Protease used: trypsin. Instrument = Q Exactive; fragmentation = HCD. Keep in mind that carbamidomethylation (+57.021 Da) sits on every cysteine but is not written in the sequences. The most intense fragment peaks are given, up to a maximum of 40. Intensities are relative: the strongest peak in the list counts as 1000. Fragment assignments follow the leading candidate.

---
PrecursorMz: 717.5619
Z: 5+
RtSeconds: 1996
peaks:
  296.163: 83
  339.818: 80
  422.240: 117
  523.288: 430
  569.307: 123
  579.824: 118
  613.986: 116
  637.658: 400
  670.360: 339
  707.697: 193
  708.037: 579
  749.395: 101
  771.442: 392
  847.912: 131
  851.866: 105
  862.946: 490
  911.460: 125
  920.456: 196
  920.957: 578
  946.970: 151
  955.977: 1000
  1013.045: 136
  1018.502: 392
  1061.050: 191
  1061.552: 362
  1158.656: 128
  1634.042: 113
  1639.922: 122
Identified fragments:
y(7): 771.442
y(10) +IHH: 1158.656
y(10)^2: 579.824
y(16)^2: 862.946
y(17)^2 +N[+0.9840]: 920.456
y(17)^3: 613.986
y(18)^2 +A: 955.977
y(18)^3: 637.658
y(20)^2 +PI: 1061.050
y(20)^3: 707.697
b(3) +TPP: 296.163
b(6) +AGV: 523.288
b(7) +F: 670.360
b(10) +YQG: 1018.502
y(17)-H2O^2: 911.460
y(18)-H2O^2: 946.970
internal-PPAGV: 422.240
internal-PPAGVF: 569.307
y(20)^2 13C: 1061.552
Proposed sequence: TPPAGVFYQGWSATPIAN[+0.9840]GSLGHDIHHPRGDAKK
Certainty: good, 90%
Also possible: nothing close
PTMs: deamidation on N18 | Chemical formula: C161H239N47O47 | Theoretical neutral mass: 3582.7756 Da | Precursor error: -0.7 ppm | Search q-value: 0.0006 | Observed mass: 3582.773 Da | Stretches of unproven order: T1-P3, A4-V6, Y8-G10, W11-T14, P15-I16, G19-D24, I25-H27, P28-K34